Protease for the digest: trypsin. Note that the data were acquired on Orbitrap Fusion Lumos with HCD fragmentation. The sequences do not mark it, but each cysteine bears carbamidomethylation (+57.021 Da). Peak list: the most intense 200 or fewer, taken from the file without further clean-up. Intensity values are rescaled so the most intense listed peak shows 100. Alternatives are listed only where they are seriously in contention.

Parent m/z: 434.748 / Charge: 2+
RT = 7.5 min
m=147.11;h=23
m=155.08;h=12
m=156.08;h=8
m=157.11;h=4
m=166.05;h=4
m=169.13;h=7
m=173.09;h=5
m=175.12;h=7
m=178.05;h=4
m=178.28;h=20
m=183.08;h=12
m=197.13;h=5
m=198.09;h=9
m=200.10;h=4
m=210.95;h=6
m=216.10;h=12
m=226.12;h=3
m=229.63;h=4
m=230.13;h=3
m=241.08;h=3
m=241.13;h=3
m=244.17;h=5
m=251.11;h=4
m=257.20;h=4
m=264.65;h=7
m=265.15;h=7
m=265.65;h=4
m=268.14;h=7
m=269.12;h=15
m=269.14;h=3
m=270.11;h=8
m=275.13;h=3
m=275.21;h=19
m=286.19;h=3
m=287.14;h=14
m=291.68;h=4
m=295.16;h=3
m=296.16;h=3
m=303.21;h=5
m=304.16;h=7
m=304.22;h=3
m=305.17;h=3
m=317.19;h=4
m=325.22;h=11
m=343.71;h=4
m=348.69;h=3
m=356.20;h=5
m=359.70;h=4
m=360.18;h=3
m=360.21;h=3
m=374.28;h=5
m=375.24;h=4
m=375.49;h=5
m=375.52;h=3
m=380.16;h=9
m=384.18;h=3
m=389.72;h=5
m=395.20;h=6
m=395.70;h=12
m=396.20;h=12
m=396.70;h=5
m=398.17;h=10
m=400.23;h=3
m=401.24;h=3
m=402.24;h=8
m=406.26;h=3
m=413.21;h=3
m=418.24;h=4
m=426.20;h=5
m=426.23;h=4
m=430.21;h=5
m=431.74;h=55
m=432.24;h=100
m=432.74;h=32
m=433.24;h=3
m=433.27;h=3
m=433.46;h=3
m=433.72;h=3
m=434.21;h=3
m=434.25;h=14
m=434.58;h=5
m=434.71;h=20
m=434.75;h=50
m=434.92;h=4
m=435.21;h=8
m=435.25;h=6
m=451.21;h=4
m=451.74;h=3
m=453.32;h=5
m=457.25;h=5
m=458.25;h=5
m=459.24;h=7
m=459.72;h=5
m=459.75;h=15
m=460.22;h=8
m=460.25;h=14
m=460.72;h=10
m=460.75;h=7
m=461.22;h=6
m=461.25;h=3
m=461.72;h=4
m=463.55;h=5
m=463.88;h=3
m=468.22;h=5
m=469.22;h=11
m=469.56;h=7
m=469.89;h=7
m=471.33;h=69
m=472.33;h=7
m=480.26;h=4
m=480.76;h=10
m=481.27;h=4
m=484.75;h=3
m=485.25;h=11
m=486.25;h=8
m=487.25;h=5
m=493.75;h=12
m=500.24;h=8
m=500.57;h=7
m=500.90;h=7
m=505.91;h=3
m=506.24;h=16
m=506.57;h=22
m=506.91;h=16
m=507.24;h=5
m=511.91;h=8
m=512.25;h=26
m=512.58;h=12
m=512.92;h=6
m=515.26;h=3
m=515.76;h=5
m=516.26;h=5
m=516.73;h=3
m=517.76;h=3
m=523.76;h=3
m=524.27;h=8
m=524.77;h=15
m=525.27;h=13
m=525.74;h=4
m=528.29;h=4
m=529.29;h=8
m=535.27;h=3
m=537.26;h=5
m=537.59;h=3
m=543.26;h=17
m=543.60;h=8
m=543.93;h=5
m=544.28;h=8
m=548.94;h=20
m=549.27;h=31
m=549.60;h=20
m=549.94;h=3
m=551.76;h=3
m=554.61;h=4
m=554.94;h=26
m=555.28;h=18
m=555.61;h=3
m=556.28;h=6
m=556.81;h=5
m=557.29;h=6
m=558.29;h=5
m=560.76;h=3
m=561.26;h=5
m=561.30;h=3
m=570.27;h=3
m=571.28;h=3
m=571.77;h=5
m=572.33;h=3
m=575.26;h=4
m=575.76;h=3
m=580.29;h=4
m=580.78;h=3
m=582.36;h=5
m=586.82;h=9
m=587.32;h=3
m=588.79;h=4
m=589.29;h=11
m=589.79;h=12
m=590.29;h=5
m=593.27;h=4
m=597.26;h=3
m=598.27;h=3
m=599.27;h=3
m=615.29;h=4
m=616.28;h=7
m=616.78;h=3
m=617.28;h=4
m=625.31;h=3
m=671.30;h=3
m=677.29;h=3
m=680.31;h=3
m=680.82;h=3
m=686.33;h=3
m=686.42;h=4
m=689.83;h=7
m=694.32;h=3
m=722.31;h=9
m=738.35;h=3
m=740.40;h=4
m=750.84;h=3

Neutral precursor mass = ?
Result 867.481 Da; calc: (m/z − 1.00728) × 2.

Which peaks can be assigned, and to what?
  147.11 y1
  275.21 y2
  374.28 y3
  471.33 y4
  686.42 y6
  343.71 y6++
  183.08 b2
  270.11 b3
  398.17 b4
  257.20 y2-H2O
  453.32 y4-H2O
  582.36 y5-NH3
  291.68 y5-NH3++
  166.05 b2-NH3
  380.16 b4-H2O
  155.08 a2
  426.23 p-NH3++
  434.75 p++
  435.25 p++ M+1
  472.33 y4 M+1

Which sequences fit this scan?
[-17.0265]-QASQPVKK
Certainty: secure, 99%
Competing matches: n/a
Probable co-eluting peptide: AQREAEEAEREERK, 4+, precursor 433.47. Ions: b2 200.10, y2 303.21, b3 356.20, b4 485.25, b5 556.28, y4 561.30